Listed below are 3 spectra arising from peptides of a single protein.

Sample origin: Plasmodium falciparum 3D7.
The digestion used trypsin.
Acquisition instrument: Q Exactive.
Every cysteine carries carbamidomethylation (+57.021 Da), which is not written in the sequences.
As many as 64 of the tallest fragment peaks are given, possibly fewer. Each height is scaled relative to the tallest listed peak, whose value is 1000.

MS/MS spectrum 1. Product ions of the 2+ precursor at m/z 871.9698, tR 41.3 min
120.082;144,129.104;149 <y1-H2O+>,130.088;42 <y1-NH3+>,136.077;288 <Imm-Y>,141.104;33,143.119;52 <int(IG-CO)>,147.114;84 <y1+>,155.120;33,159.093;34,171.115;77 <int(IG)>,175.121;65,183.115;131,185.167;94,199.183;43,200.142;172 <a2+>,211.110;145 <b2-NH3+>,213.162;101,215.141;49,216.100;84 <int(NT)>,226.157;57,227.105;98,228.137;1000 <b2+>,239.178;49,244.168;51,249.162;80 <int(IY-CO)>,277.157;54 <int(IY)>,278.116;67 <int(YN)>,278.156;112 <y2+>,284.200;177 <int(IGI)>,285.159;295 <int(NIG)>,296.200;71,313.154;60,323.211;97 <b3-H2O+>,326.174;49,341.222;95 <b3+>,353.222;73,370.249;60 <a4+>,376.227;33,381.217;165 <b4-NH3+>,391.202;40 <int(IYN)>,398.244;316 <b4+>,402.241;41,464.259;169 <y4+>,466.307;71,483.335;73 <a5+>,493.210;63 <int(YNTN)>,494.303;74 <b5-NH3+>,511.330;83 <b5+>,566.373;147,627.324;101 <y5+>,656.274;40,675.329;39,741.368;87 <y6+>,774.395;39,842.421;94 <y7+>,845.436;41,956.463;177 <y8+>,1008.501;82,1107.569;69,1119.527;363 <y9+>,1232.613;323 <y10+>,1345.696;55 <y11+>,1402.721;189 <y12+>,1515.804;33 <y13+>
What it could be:
* INIGIIYNTNYSVMK (confidence 0.90)

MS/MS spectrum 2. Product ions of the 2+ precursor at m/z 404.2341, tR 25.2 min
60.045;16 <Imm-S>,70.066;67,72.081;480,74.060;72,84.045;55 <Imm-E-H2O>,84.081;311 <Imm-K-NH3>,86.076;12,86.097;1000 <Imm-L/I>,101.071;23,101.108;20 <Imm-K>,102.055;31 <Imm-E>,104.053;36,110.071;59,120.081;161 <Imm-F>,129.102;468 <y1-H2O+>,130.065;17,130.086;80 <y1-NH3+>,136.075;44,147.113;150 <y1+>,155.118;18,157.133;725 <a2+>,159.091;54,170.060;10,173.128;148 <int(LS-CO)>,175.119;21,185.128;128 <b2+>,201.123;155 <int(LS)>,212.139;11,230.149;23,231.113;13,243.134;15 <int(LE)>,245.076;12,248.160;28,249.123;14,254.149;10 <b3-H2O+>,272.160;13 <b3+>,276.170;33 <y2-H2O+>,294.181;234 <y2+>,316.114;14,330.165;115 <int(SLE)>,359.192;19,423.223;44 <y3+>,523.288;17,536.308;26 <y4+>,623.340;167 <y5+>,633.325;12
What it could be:
* ALSLEFK (confidence 0.99)

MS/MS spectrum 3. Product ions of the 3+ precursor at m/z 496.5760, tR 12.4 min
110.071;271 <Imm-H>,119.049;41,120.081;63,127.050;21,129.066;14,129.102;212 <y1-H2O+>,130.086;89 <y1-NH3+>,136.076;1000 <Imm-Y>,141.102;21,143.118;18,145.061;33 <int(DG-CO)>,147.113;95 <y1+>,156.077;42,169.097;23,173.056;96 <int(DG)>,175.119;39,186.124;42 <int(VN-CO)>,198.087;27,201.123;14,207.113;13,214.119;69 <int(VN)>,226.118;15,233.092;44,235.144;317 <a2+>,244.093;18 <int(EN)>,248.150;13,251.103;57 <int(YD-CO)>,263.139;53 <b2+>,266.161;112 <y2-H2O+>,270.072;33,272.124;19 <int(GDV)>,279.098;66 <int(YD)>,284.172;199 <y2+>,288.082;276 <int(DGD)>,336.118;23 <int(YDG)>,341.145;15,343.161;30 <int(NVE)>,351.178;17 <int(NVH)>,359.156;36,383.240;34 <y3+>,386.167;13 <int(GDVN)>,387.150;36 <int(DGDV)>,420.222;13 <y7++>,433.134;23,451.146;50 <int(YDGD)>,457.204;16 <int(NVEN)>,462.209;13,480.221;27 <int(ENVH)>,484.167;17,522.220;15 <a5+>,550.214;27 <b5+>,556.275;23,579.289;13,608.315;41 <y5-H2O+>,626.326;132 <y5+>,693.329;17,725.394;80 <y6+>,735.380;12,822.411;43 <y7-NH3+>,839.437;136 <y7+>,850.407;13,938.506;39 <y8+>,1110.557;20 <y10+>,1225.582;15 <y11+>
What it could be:
* VYDGDVNVENVHK (confidence 0.99)

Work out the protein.
DnaJ homolog subfamily C member 16 (PF3D7_1108700, Q8IIR6).

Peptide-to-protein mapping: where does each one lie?
ALSLEFK (319-325), INIGIIYNTNYSVMK (328-342), VYDGDVNVENVHK (496-508).

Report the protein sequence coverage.
6% of the sequence (35 out of 540 residues).